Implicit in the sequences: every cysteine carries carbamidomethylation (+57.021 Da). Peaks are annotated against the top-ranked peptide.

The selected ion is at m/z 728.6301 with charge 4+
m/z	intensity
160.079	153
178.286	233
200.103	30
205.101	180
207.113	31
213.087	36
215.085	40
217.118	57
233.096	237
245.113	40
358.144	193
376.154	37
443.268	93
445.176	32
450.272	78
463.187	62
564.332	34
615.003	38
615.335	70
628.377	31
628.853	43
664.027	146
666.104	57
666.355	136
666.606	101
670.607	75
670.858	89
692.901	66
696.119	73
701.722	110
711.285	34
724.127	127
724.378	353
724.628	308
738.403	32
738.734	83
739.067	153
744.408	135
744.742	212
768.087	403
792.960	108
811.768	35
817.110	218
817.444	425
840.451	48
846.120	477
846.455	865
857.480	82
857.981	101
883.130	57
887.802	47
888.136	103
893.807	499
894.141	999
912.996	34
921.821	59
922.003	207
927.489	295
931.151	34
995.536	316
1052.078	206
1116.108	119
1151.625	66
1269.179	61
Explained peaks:
200.103 AQ internal
205.101 a2
215.085 b2-H2O
217.118 TE[Methyl]-CO internal
233.096 b2
245.113 TE[Methyl] internal
358.144 b3-H2O
376.154 b3
443.268 y8^2+
445.176 b4-H2O
463.187 b4
564.332 y10^2+
615.003 y16^3+
615.335 y16^3+ M+1
628.377 y6
628.853 y11^2+
664.027 y17^3+
670.607 y23^4+
670.858 y23^4+ M+1
692.901 y12^2+
701.722 y18^3+
724.127 precursor-H2O^4+
724.378 precursor-NH3^4+
724.628 precursor-NH3^4+ M+1
744.408 y19^3+
744.742 y19^3+ M+1
768.087 y20^3+
792.960 y14^2+
817.110 y21^3+
817.444 y21^3+ M+1
846.120 y22^3+
846.455 y22^3+ M+1
857.480 y15^2+
857.981 y15^2+ M+1
893.807 y23^3+
894.141 y23^3+ M+1
912.996 y16-H2O^2+
922.003 y16^2+
927.489 y24^3+
995.536 y17^2+
1052.078 y18^2+
1116.108 y19^2+
1151.625 y20^2+
Peptide: MTE[Methyl]SFAQLFEESLKEIETRPGSIVR, strong
PTMs: methylation on E3
Share of listed intensity explained: 83%
Taxon: Escherichia coli
Order not shown by the fragments: S12-L13, I16-E17, T18-R19, P20-R25

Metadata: organism=Escherichia coli. Sample conditions: fraction: peptide SEC fraction 6. Protein cleavage by trypsin. MS/MS on Orbitrap Fusion Lumos, fragmentation by HCD.